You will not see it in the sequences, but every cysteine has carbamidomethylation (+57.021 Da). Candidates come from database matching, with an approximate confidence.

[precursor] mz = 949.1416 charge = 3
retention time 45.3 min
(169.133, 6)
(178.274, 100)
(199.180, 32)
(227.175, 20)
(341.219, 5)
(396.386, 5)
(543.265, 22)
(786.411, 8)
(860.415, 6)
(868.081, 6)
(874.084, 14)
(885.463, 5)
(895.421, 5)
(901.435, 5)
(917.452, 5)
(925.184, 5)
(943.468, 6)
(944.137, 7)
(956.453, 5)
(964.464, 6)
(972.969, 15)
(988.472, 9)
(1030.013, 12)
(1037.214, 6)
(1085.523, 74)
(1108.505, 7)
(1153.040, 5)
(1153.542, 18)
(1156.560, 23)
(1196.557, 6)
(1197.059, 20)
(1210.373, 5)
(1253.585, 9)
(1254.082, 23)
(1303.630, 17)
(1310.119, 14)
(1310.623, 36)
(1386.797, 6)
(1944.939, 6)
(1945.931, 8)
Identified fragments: 1085.523 = y10, 1310.623 = y24++ 13C, 199.180 = a2, 1156.560 = y11, 1254.082 = y23++ 13C, 543.265 = y10++, 227.175 = b2, 1303.630 = y12, 972.969 = y18++, 1310.119 = y24++, 1253.585 = y23++, 988.472 = y9, 786.411 = y7, 943.468 = parent-NH3+++, 964.464 = y18-NH3++, 1196.557 = y22++, 1153.040 = y21++, 901.435 = y8, 341.219 = int. ILN
Likeliest peptide: IILNSSCLPVESTQFAPSDSNSHTLK
Confidence in the match: 90%
Molecular formula: C122H197N33O43S; Monoisotopic mass: 2844.3964 Da; Mass error: +2.3 ppm; Intensity explained: 56%; Cleavages seen: 11 of 25; Protein match: Coatomer subunit gamma (SEC21, P32074); Precursor neutral mass: 2844.403 Da; Residues the ladder does not order: S6-L8, P9-Q14, S20-K26

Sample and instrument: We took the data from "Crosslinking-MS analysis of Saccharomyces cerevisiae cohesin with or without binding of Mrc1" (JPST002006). Material from Saccharomyces cerevisiae was analysed. Sample details: material: purified proteins (cohesin, Tof1-Csm3, Chl1); treatment: with Mrc1; extract: size exclusion chromatography crosslink enrichment; fraction: SEC fraction 7. The protein sample was treated with trypsin for digestion. The spectra were recorded on Orbitrap Fusion Lumos.